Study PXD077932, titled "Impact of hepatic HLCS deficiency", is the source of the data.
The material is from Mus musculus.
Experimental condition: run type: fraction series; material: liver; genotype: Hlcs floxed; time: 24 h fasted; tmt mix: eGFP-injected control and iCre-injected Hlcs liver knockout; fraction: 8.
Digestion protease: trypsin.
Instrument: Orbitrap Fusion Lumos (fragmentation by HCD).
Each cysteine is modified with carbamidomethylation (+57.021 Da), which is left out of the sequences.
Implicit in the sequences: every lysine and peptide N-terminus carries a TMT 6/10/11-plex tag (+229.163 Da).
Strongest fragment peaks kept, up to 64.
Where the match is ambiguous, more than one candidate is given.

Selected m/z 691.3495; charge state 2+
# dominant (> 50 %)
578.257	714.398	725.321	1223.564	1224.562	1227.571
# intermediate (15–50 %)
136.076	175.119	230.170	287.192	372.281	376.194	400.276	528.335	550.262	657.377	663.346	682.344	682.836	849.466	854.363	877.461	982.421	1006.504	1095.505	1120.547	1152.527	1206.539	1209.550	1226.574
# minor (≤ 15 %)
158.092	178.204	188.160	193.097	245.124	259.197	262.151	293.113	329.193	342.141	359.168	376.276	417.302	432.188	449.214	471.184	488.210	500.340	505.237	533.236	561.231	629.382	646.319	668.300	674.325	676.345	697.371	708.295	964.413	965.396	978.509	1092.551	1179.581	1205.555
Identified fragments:
imm Y	136.076
y_1-NH3	158.092
y_1	175.119
tag ion	230.170
y_2-NH3	245.124
a_1	259.197
y_2	262.151
b_1	287.192
internal YE	293.113
y_3-NH3	359.168
a_2	372.281
y_3	376.194
b_2	400.276
y_4-NH3	488.210
a_3	500.340
y_4	505.237
b_3	528.335
a_4	629.382
b_4	657.377
y_5	668.300
prec-H2O^2	682.344
prec-NH3^2	682.836
b_5-NH3	697.371
y_6-NH3	708.295
b_5	714.398
y_6	725.321
a_6	849.466
y_7	854.363
b_6	877.461
y_8-H2O	964.413
y_8-NH3	965.396
a_7	978.509
y_8	982.421
b_7	1006.504
a_8	1092.551
y_9	1095.505
b_8	1120.547
Possible identities: {"GLQEGYENSR": "99%"}
Chemical formula: C55[13C]4H93N16[15N]O21
Theoretical neutral mass: 1380.6836 Da
Precursor error: +0.6 ppm
Share of listed intensity explained: 55%
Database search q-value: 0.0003
Protein: (E3-independent) E2 ubiquitin-conjugating enzyme UBE2O (Ube2o, Q6ZPJ3)
Stretches of unproven order: none